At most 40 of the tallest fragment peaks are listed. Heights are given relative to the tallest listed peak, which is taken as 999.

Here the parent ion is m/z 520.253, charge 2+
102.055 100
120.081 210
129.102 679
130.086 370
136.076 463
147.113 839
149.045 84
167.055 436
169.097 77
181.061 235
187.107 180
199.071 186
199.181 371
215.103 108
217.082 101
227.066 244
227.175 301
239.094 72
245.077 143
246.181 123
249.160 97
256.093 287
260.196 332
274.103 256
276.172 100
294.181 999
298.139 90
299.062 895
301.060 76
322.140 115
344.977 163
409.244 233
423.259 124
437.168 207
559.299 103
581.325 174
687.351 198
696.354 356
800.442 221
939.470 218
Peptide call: EDVDSAYIK, probability 0.99
Molecular formula: C45H70N10O18
Share of listed intensity explained: 45%
Bond coverage: 6 of 8
Protein: Elongation factor Ts (tsf, S6A8Y3)
Marked peaks: 147.113 (y1), 129.102 (y1-H2O), 136.076 (immonium Y), 130.086 (y1-NH3), 696.354 (y6), 260.196 (y2), 256.093 (int. DSA-H2O), 274.103 (int. DSA), 227.066 (b2-H2O), 437.168 (int. DSAY), 581.325 (y5), 245.077 (b2), 423.259 (y3), 322.140 (int. SAY), 217.082 (a2), 102.055 (a1)

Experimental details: Conditions of this sample: organism: Treponema pedis; material: cell pellet. The protein sample was treated with trypsin for digestion. Spectrometer: Q Exactive.